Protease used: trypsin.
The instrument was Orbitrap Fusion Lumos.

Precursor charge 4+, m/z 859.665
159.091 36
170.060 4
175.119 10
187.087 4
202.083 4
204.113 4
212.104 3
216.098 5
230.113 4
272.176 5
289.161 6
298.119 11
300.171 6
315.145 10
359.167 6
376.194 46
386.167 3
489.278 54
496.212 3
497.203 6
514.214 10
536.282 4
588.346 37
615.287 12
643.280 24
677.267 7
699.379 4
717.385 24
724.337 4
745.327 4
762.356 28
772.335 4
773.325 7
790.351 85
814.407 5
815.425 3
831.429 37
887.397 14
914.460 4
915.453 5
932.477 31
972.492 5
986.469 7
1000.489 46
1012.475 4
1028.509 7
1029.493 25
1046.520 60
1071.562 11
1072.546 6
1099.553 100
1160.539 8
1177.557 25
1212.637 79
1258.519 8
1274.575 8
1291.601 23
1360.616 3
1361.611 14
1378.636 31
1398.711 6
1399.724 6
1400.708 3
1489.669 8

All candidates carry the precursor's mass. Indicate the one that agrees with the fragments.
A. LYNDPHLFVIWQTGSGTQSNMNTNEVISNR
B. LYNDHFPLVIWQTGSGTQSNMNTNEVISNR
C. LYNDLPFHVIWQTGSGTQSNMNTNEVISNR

Answer B: LYNDHFPLVIWQTGSGTQSNMNTNEVISNR. Looking at matched b and y ions, we get 18 for A, 21 for B and 18 for C.

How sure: 0.99
Peak identities: 159.091 [W immonium] | 175.119 [y1] | 202.083 [internal SN] | 212.104 [internal QT-H2O] | 216.098 [internal QS] | 230.113 [internal QT] | 272.176 [internal IW-CO] | 289.161 [y2] | 300.171 [internal IW] | 315.145 [internal WQ] | 359.167 [y3-NH3] | 376.194 [y3] | 489.278 [y4] | 588.346 [y5] | 615.287 [a5] | 643.280 [b5] | 699.379 [y6-H2O] | 717.385 [y6] | 745.327 [y13-NH3++] | 762.356 [a6] | 772.335 [b6-H2O] | 773.325 [b6-NH3] | 790.351 [b6] | 814.407 [b13++] | 831.429 [y7] | 887.397 [b7] | 914.460 [y8-H2O] | 915.453 [y8-NH3] | 932.477 [y8] | 972.492 [a8] | 1000.489 [b8] | 1028.509 [y9-H2O] | 1029.493 [b18++] | 1046.520 [y9] | 1071.562 [a9] | 1099.553 [b9] | 1160.539 [y10-NH3] | 1177.557 [y10] | 1212.637 [b10] | 1274.575 [y11-NH3] | 1291.601 [y11] | 1360.616 [y12-H2O] | 1361.611 [y12-NH3] | 1378.636 [y12] | 1398.711 [b11] | 1399.724 [b11 M+1] | 1489.669 [y13-NH3]